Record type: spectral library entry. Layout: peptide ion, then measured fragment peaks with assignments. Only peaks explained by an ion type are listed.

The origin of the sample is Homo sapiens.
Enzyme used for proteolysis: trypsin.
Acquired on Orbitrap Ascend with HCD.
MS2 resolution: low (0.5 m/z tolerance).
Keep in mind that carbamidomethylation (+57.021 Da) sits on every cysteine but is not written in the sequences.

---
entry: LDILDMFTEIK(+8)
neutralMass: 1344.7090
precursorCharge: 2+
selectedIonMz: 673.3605
mz: [137.2, 155.0, 201.1, 229.0, 268.2, 342.2, 379.2, 397.2, 498.3, 645.4, 701.3, 776.5, 891.4, 986.5, 1004.5, 1117.7, 1232.7]
abundance: [11, 11, 25, 33, 18, 42, 11, 12, 18, 18, 11, 43, 98, 8, 100, 41, 30]
assignment: ["y1-H2O", "y1", "a2", "b2", "y2", "b3", "y3-H2O", "y3", "y4", "y5", "b6", "y6", "y7", "y8-H2O", "y8", "y9", "y10"]
Posterior probability: 99%

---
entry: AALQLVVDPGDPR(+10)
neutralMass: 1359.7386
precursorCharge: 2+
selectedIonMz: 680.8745
mz: [185.1, 256.1, 282.1, 384.2, 469.3, 479.3, 497.3, 551.3, 596.5, 666.3, 765.4, 864.5, 977.6]
abundance: [12, 11, 100, 19, 8, 8, 13, 63, 6, 9, 14, 19, 14]
assignment: ["y1", "b3", "y2", "b4", "a5", "b5-H2O", "b5", "y5", "b6", "y6", "y7", "y8", "y9"]
Posterior probability: 99%

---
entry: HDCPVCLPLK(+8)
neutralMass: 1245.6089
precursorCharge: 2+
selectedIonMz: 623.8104
mz: [155.1, 225.1, 253.0, 365.2, 609.4, 614.7, 834.5, 882.4, 994.6]
abundance: [50, 57, 97, 100, 53, 68, 58, 74, 98]
assignment: ["y1", "a2", "b2", "y3", "b5", "p-H2O++", "y7", "b7", "y8"]
Posterior probability: 99%